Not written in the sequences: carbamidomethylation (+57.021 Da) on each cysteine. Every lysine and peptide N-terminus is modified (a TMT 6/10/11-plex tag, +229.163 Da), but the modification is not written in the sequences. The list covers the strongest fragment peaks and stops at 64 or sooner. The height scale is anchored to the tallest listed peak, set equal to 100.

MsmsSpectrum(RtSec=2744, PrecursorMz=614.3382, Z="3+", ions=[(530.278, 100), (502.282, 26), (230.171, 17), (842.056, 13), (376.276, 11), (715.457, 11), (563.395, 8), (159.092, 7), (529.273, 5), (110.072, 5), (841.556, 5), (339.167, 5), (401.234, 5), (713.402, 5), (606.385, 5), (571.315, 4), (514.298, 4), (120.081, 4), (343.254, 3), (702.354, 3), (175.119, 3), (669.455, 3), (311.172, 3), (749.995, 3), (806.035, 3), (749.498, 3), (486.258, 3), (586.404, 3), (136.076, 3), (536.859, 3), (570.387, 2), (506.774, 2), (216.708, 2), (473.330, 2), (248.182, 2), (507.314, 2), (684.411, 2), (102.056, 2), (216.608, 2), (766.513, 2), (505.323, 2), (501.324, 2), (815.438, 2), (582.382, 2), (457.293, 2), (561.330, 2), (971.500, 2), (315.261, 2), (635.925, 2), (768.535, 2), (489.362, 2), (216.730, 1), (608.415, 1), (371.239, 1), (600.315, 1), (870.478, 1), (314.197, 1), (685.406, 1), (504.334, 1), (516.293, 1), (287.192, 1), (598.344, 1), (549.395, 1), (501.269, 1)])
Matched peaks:
y1 +R: 175.119
y3 +PV: 371.239
y5 +AE: 571.315
y6 +I: 684.411
y7 +W: 870.478
b2 +FH: 514.298
b3^2 +L: 314.197
b7: 971.500
b7^2: 486.258
immonium E: 102.056
immonium H: 110.072
immonium F: 120.081
immonium W: 159.092
intact tag: 230.171
Sequence: FHLASADWIAEPVR (fairly confident, 90%)
Explained intensity: 17%
Cleavages seen: 7 of 13
Protein's organism: Rattus norvegicus
Observed mass: 1839.993 Da

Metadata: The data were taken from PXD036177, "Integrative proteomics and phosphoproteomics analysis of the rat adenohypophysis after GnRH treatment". The sample analysed here came from Rattus norvegicus. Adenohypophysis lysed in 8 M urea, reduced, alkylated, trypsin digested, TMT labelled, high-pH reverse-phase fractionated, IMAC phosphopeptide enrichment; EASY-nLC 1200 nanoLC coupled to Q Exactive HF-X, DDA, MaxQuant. Sample conditions: material: adenohypophysis; multiplexed conditions: negative control and GnRH (gonadorelin) treated. The proteins had been digested by trypsin. Method used for fragmentation: HCD.